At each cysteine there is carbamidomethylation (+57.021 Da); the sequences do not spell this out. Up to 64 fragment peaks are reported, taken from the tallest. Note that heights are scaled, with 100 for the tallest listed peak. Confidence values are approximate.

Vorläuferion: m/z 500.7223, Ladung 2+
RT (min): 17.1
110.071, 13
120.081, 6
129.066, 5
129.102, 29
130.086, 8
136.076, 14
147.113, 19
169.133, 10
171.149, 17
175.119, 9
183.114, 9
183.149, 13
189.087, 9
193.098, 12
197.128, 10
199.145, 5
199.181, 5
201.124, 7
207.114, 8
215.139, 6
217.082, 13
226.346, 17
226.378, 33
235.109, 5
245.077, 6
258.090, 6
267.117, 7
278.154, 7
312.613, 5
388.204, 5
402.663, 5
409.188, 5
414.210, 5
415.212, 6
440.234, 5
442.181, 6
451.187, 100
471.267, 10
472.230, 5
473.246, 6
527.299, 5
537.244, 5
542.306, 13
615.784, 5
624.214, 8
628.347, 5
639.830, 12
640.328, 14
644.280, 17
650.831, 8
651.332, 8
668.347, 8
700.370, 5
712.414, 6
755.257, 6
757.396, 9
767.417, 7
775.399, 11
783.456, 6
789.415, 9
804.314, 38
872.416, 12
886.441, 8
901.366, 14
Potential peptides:
* VPCGDGHMK (99%)
Mods: only the fixed ones
Elemental formula: C40H65N13O13S2
Calculated mass: 999.4266 Da
Mass error: +3.4 ppm
From protein: Partitioning defective 3 homolog (PARD3, Q8TEW0)
Protein positions: 14-22
Precursor neutral mass: 999.430 Da
Stretches of unproven order: G4-D5
Peak assignments:
  110.071 imm H
  129.102 y1-H2O
  130.086 y1-NH3
  147.113 y1
  169.133 a2
  197.128 b2
  278.154 y2
  402.663 y7++
  415.212 y3
  442.181 y8-H2O++
  451.187 y8++
  472.230 y4
  644.280 y6
  804.314 y7
  901.366 y8

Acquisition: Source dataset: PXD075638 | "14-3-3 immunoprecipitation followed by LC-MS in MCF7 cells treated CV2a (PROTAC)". The sample derives from Homo sapiens. Conditions of this sample: strain: MCF7; material: cells; extract: pan-14-3-3 immunoprecipitation. Enzyme: trypsin. MS instrument: Orbitrap Exploris 480 | fragmentation: HCD.